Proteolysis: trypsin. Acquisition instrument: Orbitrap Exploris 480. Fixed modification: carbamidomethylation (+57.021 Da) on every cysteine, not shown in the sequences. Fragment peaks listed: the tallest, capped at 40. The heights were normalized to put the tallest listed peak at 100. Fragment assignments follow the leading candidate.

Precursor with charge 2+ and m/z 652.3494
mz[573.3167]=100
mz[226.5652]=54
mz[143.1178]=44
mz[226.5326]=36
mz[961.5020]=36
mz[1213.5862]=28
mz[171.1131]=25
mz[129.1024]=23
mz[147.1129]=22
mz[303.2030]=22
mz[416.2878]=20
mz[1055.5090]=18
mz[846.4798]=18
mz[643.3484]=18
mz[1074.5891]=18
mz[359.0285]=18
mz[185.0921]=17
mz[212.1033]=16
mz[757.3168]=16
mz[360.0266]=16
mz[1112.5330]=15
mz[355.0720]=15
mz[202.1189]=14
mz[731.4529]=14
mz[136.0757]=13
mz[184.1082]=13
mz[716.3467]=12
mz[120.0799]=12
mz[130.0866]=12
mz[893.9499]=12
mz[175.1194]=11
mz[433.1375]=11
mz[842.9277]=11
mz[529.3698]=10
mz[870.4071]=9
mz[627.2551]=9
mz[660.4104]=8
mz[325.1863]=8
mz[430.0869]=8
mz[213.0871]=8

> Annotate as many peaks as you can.
ion	m/z
y(1) +K	147.1129
y(3) +GV	303.2030
y(4) +L	416.2878
y(5) +L	529.3698
y(6) +M	660.4104
y(7) +A	731.4529
y(8) +D	846.4798
y(9) +D	961.5020
y(10) +I	1074.5891
y(1)-H2O	129.1024
y(1)-NH3	130.0866
b(2)-H2O	212.1033
b(2)-NH3	213.0871
b(3)-H2O	325.1863
b(7)-H2O	757.3168
b(8)-H2O	870.4071
a(2)	202.1189
precursor-H2O 2+	643.3484
internal DDAM	433.1375

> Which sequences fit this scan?
1. QTIDDAMLLGVK [high]

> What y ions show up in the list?
y1, y3, y4, y5, y6, y7, y8, y9 and y10.

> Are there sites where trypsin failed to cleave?
It has none.